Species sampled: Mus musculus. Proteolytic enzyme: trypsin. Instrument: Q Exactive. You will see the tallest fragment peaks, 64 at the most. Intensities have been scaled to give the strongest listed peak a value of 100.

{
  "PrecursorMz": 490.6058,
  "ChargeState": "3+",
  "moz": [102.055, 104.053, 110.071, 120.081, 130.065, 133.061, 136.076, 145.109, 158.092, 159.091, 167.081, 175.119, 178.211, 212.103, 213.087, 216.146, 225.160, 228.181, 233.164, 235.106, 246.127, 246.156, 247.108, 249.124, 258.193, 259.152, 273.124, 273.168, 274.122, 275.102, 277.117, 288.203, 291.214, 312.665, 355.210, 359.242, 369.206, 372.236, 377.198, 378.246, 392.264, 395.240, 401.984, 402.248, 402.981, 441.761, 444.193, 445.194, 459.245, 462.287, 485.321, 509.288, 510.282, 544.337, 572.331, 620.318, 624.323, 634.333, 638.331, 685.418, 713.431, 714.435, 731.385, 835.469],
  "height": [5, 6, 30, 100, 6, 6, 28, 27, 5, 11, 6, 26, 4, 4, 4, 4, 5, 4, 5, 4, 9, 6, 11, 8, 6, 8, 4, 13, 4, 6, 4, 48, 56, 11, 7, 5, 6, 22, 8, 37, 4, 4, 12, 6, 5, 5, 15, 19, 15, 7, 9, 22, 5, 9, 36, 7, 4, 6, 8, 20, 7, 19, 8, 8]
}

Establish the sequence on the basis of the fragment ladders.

The uncharged mass of the precursor at m/z 490.6058 (3+) is 1468.796 Da.

y ions in order from the C-terminus, measured from water plus a proton (19.018):
y1 291.214: +272.196 = K(+144.10)
y2 378.246: +87.032 = S
y3 509.288: +131.042 = M
y4 638.331: +129.043 = E
MH+ minus the last y ion: 831.47 = a stretch of undetermined residues

The b-ion series, read from the N-terminus, with a start of 1.007 (one proton):
b1 273.168: +272.161 = Q with the terminal +144.10
b2 459.245: +186.077 = W
b3 572.331: +113.086 = L/I
b4 685.418: +113.087 = L/I

b 685.418 plus y 638.331 differs from the neutral mass plus two protons by 147.06 = F

Spectrum assigned to [+144.1021]-QWLLFEMSK[+144.1021] (calc. 1468.799 Da). Note that the steps do not separate L from I.

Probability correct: 99%
Matched peaks: 102.06 (imm E), 104.05 (imm M), 120.08 (imm F), 145.11 (whole tag), 159.09 (imm W), 249.12 (internal FE-CO), 273.17 (b1), 277.12 (internal FE), 291.21 (y1), 378.25 (y2), 459.25 (b2), 509.29 (y3), 544.34 (a3), 572.33 (b3), 620.32 (y4-H2O), 638.33 (y4), 685.42 (b4)